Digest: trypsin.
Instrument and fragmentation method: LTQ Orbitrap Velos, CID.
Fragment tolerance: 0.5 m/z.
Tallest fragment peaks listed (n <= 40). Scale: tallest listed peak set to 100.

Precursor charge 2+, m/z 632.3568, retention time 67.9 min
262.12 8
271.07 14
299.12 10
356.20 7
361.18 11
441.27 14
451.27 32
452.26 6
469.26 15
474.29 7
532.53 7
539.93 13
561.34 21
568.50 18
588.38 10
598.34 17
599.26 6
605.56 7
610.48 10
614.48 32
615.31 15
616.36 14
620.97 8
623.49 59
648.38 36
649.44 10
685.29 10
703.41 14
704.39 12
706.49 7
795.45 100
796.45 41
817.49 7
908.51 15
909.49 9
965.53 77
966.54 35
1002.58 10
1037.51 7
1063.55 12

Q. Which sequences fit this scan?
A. GAGIGIFSSLVSR [confident]

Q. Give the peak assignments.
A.
ion	m/z
y7	795.45
y9	965.53
precursor-H2O++	623.49
y7 M+1	796.45
y6	648.38
y9 M+1	966.54
b6-H2O	451.27
y5	561.34
y11++	568.50
b7-H2O	598.34
b6	469.26
y8	908.51
a6	441.27
b7	616.36
b8	703.41
y10++	539.93
y3	361.18
b11	1002.58
b8-H2O	685.29
a7	588.38
y6 M+1	649.44
b4	299.12
y8 M+1	909.49
y2	262.12
y4	474.29
b5	356.20
b7-H2O M+1	599.26

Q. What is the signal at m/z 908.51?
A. What appears at m/z 908.51 is y8, namely the last 8 residues (IFSSLVSR), charge 1+.

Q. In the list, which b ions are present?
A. b4, b5, b6, b7, b8 and b11.

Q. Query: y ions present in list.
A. y2, y3, y4, y5, y6, y7, y8, y9, y10 and y11.

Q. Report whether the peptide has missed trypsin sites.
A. Zero.